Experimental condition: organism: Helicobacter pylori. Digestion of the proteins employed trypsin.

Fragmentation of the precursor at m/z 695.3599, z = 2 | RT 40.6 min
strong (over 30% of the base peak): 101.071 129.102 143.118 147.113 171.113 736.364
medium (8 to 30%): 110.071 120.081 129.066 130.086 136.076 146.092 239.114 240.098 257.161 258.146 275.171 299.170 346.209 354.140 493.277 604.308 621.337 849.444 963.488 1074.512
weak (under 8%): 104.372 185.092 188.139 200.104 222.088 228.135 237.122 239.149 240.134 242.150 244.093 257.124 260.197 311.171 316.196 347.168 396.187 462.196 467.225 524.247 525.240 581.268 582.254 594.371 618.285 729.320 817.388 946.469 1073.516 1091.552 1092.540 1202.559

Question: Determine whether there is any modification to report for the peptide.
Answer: No reportable modification.

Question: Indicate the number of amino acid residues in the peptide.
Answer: The peptide is 12 residues long.

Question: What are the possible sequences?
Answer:
1. GLQQNLDQFAQK [99%]

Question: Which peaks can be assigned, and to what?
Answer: 101.071 is imm. Q; 143.118 is a2; 147.113 is y1; 129.102 is y1-H2O; 171.113 is b2; 736.364 is y6; 346.209 is y3; 130.086 is y1-NH3; 963.488 is y8; 493.277 is y4; 120.081 is imm. F; 621.337 is y5; 299.170 is b3; 258.146 is y2-NH3; 275.171 is y2; 849.444 is y7; 604.308 is y5-NH3; 1074.512 is y9-NH3; 257.161 is y2-H2O; 228.135 is int. NL; 1091.552 is y9; 244.093 is int. DQ; 257.124 is int. QQ; 946.469 is y8-NH3; 462.196 is int. DQFA; 200.104 is int. AQ; 524.247 is b5-NH3; 242.150 is int. LQ